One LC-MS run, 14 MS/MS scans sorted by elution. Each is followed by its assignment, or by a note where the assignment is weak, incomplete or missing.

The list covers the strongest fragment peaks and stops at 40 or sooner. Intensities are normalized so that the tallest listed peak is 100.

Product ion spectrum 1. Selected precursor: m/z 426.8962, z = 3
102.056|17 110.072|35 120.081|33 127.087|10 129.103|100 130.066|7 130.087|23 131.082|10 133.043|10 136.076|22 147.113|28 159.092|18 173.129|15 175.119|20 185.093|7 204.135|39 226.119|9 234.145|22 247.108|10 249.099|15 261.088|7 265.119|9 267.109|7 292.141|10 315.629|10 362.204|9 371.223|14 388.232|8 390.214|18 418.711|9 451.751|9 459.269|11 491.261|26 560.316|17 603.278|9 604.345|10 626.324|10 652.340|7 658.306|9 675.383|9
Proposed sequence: (+43.01)-KHHSAALTWGK (probable)
Calculated mass: 1277.6629 Da
Explained intensity: 49%
Ion assignments: immonium H at 110.07 | y1-H2O at 129.10 | y1-NH3 at 130.09 | y1 at 147.11 | immonium W at 159.09 | y2 at 204.14 | b2-NH3 at 292.14 | y3 at 390.21 | y4 at 491.26 | y5 at 604.35 | b6-NH3 at 658.31 | y6 at 675.38

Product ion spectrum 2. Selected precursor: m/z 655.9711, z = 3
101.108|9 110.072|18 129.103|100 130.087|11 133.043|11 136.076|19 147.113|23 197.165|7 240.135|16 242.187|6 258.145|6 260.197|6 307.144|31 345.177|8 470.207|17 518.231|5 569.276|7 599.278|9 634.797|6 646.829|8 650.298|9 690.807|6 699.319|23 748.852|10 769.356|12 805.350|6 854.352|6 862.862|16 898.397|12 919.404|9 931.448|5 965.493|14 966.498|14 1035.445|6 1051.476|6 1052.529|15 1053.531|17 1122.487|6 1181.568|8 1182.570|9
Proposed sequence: KLDSTNANSHEGE(+14.02)VYC(+57.02)K (favoured)
Ion assignments: a1 at 101.11 | immonium H at 110.07 | y1-H2O at 129.10 | y1-NH3 at 130.09 | immonium C(cam) at 133.04 | immonium Y at 136.08 | y1 at 147.11 | b2 at 242.19 | y2 at 307.14 | y3 at 470.21 | y8^2+ at 518.23 | y4 at 569.28 | b11^2+ at 599.28 | prec-NH3^3+ at 650.30 | b13-NH3^2+ at 690.81 | b13^2+ at 699.32 | b14^2+ at 748.85 | y6 at 769.36 | y14^2+ at 805.35 | y15-NH3^2+ at 854.35 | y15^2+ at 862.86 | y7 at 898.40 | y16^2+ at 919.40 | b9 at 931.45 | b10-NH3 at 1051.48 | y9 at 1122.49

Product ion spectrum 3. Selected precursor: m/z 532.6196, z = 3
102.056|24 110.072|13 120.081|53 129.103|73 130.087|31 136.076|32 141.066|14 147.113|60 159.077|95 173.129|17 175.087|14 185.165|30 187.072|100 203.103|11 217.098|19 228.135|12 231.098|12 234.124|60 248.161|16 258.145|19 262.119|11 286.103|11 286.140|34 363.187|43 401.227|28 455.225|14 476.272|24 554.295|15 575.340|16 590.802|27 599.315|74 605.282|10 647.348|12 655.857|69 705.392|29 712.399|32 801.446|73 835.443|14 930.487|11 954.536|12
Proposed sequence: no reliable match

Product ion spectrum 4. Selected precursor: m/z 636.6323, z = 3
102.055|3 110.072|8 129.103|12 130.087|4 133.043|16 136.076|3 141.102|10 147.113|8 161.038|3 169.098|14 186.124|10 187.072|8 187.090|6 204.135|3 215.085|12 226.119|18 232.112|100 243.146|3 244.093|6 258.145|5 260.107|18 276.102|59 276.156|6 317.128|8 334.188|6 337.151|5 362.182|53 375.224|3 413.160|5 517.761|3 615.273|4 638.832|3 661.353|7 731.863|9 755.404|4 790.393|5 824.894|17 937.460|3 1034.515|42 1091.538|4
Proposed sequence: C(+57.02)VGEGEGK(+57.02)PFEGTQVEK (favoured)
Ion assignments: immonium E at 102.06 | y1-H2O at 129.10 | y1-NH3 at 130.09 | a1 at 133.04 | y1 at 147.11 | internal GE at 187.07 | a2 at 232.11 | internal GK(+57.02) at 243.15 | internal GEG at 244.09 | y2-H2O at 258.15 | b2 at 260.11 | y2 at 276.16 | b3 at 317.13 | y3 at 375.22 | y9^2+ at 517.76 | b11-H2O^2+ at 615.27 | y11^2+ at 638.83 | y6 at 661.35 | y13^2+ at 731.86 | y7 at 790.39 | y15^2+ at 824.89 | y8 at 937.46 | y9 at 1034.52

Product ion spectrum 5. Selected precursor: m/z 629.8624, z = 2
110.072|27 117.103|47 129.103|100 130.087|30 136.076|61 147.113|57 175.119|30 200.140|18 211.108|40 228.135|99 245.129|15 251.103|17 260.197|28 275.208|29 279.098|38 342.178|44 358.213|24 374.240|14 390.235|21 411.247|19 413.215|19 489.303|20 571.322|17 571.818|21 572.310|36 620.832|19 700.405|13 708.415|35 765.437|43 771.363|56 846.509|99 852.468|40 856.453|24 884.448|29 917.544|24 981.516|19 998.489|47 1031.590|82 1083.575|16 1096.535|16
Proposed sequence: VQNAPFIVDKK (secure)
Calculated mass: 1257.7081 Da
Explained intensity: 59%
Termini: one end was not made by the enzyme
Ion assignments: y1-H2O at 129.10 | y1-NH3 at 130.09 | y1 at 147.11 | a2 at 200.14 | b2-NH3 at 211.11 | b2 at 228.14 | internal PF at 245.13 | y2 at 275.21 | b3 at 342.18 | internal PFI at 358.21 | y3 at 390.24 | b4 at 413.22 | y4 at 489.30 | y10-H2O^2+ at 571.32 | y10-NH3^2+ at 571.82 | internal PFIVD at 572.31 | internal PFIVDK at 700.41 | y7 at 846.51 | b8-NH3 at 852.47 | y8 at 917.54 | y9 at 1031.59

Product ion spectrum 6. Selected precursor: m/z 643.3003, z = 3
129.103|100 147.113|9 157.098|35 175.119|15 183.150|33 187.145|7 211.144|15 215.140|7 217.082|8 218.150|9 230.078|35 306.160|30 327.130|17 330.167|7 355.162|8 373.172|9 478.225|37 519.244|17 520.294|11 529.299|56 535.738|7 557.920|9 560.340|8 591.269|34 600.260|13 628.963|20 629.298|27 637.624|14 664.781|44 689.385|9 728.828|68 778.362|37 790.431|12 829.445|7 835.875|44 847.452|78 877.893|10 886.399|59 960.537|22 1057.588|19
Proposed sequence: (+43.01)-ITDVKEEDSNRYEMR (probable)
Calculated mass: 1926.8742 Da
Explained intensity: 58%
Ion assignments: a1 at 129.10 | b1 at 157.10 | y1 at 175.12 | internal TD at 217.08 | y2 at 306.16 | b3-H2O at 355.16 | b3 at 373.17 | y7^2+ at 478.23 | y12^3+ at 519.24 | y8^2+ at 535.74 | y14^3+ at 591.27 | y9^2+ at 600.26 | prec-NH3^3+ at 637.62 | y10^2+ at 664.78 | y11^2+ at 728.83 | y12^2+ at 778.36 | y13^2+ at 835.88 | y14-NH3^2+ at 877.89 | y14^2+ at 886.40

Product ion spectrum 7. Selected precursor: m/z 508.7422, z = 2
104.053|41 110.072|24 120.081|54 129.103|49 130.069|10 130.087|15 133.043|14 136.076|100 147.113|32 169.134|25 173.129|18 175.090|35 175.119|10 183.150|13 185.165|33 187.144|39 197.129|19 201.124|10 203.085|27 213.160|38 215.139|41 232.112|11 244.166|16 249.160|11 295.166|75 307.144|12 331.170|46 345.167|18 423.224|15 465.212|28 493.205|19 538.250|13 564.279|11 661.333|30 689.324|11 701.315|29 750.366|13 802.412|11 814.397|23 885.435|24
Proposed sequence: MAIYDFEK (secure)
Calculated mass: 1015.4685 Da
Explained intensity: 43%
Termini: one end was not made by the enzyme
Ion assignments: immonium M at 104.05 | immonium F at 120.08 | y1-H2O at 129.10 | y1-NH3 at 130.09 | immonium Y at 136.08 | y1 at 147.11 | a2 at 175.09 | b2 at 203.09 | y3 at 423.22 | y4 at 538.25 | y5 at 701.32 | y6 at 814.40 | y7 at 885.44

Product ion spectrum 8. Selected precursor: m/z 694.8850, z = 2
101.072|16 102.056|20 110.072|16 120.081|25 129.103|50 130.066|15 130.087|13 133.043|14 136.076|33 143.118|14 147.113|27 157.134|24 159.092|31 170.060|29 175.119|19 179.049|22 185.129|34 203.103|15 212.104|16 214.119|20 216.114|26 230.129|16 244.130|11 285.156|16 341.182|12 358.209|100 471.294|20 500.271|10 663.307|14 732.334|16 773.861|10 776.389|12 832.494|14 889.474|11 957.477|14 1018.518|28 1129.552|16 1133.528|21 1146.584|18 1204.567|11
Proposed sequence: LAENQTFLLPNK with an M+1 precursor (probable)
Calculated mass: 1386.7507 Da
Explained intensity: 43%
Ion assignments: immonium Q at 101.07 | immonium E at 102.06 | immonium F at 120.08 | y1-H2O at 129.10 | y1-NH3 at 130.09 | y1 at 147.11 | a2 at 157.13 | b2 at 185.13 | y2-NH3 at 244.13 | y3-NH3 at 341.18 | y3 at 358.21 | y4 at 471.29 | y7 at 832.49

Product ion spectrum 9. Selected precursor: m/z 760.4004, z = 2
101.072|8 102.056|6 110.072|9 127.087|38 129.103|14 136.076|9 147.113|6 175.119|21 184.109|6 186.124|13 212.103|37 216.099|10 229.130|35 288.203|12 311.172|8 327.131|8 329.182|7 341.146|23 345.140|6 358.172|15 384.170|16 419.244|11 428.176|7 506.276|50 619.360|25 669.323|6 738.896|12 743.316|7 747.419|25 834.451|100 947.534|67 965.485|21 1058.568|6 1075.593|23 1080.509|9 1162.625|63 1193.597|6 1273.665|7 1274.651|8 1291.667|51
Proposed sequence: (+43.01)-GKESQLSQISMLR (probable)
Calculated mass: 1518.7824 Da
Explained intensity: 80%
Ion assignments: immonium Q at 101.07 | immonium E at 102.06 | y1 at 175.12 | b2-NH3 at 212.10 | internal SQ at 216.10 | b2 at 229.13 | y2 at 288.20 | internal SQL-H2O at 311.17 | internal ESQ-H2O at 327.13 | internal SQL at 329.18 | b3-NH3 at 341.15 | internal ESQ at 345.14 | b3 at 358.17 | y3 at 419.24 | b4-NH3 at 428.18 | y4 at 506.28 | y5 at 619.36 | b6-NH3 at 669.32 | y6 at 747.42 | y7 at 834.45 | y8 at 947.53 | y9-NH3 at 1058.57 | y9 at 1075.59 | y10 at 1162.63 | y11-H2O at 1273.67 | y11-NH3 at 1274.65 | y11 at 1291.67

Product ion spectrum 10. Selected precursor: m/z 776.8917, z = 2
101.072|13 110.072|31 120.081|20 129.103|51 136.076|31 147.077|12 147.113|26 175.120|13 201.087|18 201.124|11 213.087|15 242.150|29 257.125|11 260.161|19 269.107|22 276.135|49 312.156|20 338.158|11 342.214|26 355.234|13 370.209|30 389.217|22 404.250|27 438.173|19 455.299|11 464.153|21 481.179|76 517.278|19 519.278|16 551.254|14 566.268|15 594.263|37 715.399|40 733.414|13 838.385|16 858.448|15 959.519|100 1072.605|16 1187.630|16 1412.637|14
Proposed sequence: (+43.01)-ANHDIPFPVDGTVK (favoured)
Ion assignments: immonium H at 110.07 | immonium F at 120.08 | y1-H2O at 129.10 | y1 at 147.11 | internal TV at 201.12 | internal PVD at 312.16 | a3 at 338.16 | y4 at 404.25 | b4-NH3 at 464.15 | b4 at 481.18 | y5 at 519.28 | b10-H2O^2+ at 566.27 | b5 at 594.26 | y7 at 715.40 | b7 at 838.39 | y9 at 959.52 | y10 at 1072.61 | y11 at 1187.63

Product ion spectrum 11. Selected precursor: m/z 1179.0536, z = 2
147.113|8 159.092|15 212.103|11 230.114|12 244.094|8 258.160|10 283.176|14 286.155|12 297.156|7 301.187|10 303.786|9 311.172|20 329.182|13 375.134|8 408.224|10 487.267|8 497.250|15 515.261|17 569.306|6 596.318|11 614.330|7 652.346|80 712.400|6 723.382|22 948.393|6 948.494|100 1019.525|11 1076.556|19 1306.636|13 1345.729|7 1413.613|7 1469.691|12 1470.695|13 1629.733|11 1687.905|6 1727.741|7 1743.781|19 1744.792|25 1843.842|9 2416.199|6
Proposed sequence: AGTVWVNC(+57.02)YE(+14.02)SGAPQAPFGGFK (probable)
Calculated mass: 2356.0947 Da
Explained intensity: 79%
Ion assignments: y1 at 147.11 | immonium W at 159.09 | b3-H2O at 212.10 | b3 at 230.11 | internal VW-CO at 258.16 | internal VW at 286.16 | internal APQ at 297.16 | a4 at 301.19 | b4-H2O at 311.17 | b4 at 329.18 | y4 at 408.22 | a5 at 487.27 | b5-H2O at 497.25 | b5 at 515.26 | b6-H2O at 596.32 | b6 at 614.33 | y6 at 652.35 | y7 at 723.38 | y9 at 948.49 | y10 at 1019.53 | y11 at 1076.56 | y13 at 1306.64 | y15 at 1629.73 | y16 at 1743.78 | y16 iso1 at 1744.79

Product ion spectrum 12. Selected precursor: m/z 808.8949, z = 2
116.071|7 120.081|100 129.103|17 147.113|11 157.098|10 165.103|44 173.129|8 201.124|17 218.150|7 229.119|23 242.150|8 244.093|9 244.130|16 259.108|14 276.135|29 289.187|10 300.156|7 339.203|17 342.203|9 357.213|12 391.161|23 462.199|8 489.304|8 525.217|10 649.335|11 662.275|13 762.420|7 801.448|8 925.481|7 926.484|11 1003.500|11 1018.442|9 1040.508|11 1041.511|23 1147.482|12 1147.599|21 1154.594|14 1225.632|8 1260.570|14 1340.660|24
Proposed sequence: (+43.01)-ISILENEIHSMC(+57.02)K (favoured)
Ion assignments: a1 at 129.10 | y1 at 147.11 | b1 at 157.10 | b2 at 244.13 | b3-H2O at 339.20 | b3 at 357.21 | y4 at 525.22 | y5 at 662.28 | y8 at 1018.44 | y9 at 1147.48 | y10 at 1260.57

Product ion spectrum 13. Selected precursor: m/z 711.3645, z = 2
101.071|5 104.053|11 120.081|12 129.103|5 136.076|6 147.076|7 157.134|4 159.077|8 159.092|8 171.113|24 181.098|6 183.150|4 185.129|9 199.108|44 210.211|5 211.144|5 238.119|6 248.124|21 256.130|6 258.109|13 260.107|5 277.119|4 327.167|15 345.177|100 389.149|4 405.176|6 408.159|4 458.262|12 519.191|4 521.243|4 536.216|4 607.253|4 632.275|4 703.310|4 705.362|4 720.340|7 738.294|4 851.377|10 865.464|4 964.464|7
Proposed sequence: LAMQEFMLLPTGA (secure)
Calculated mass: 1420.7094 Da
Explained intensity: 89%
Termini: one end was not made by the enzyme
Ion assignments: immonium Q at 101.07 | immonium M at 104.05 | immonium F at 120.08 | y2 at 147.08 | a2 at 157.13 | internal TG at 159.08 | internal PT-CO at 171.11 | internal PT-H2O at 181.10 | internal LP-CO at 183.15 | b2 at 185.13 | internal PT at 199.11 | internal LP at 211.14 | internal PTG-H2O at 238.12 | y3 at 248.12 | internal PTG at 256.13 | internal QE at 258.11 | internal MQ at 260.11 | internal EF at 277.12 | y4-H2O at 327.17 | y4 at 345.18 | internal MQE at 389.15 | internal QEF at 405.18 | internal EFM at 408.16 | y5 at 458.26 | internal EFML at 521.24 | internal MQEF at 536.22 | b6-NH3 at 703.31 | b6 at 720.34 | b7 at 851.38 | b8 at 964.46

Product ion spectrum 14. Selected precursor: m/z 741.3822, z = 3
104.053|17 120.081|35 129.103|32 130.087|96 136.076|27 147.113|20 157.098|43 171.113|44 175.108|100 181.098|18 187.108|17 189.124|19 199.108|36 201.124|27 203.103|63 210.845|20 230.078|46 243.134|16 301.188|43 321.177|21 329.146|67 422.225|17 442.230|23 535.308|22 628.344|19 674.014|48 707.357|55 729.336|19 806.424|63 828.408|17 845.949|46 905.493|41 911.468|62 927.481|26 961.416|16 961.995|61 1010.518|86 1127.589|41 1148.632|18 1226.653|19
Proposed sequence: TTPTMSTYLVSIVVGDLTSSK plus a sodium ion in place of a proton (+21.982 Da), site not determined (probable)
Ion assignments: immonium M at 104.05 | y1-H2O at 129.10 | y1-NH3 at 130.09 | immonium Y at 136.08 | y1 at 147.11 | internal VG at 157.10 | internal TP-CO at 171.11 | a2 at 175.11 | internal TP-H2O at 181.10 | internal VS at 187.11 | internal TP at 199.11 | internal SI at 201.12 | b2 at 203.10 | y3 at 321.18 | y4 at 422.23 | y5 at 535.31 | y19^3+ at 674.01 | y7 at 729.34 | y8 at 828.41 | y16^2+ at 845.95 | y17^2+ at 911.47 | y9 at 927.48 | y18^2+ at 962.00 | y19^2+ at 1010.52 | y11 at 1127.59 | y12 at 1226.65

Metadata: Species sampled: Actinia fragacea. Sample conditions: extract: SDT buffer protein extract, trypsin digest. Digestion: trypsin. Measured on Q Exactive HF (HCD).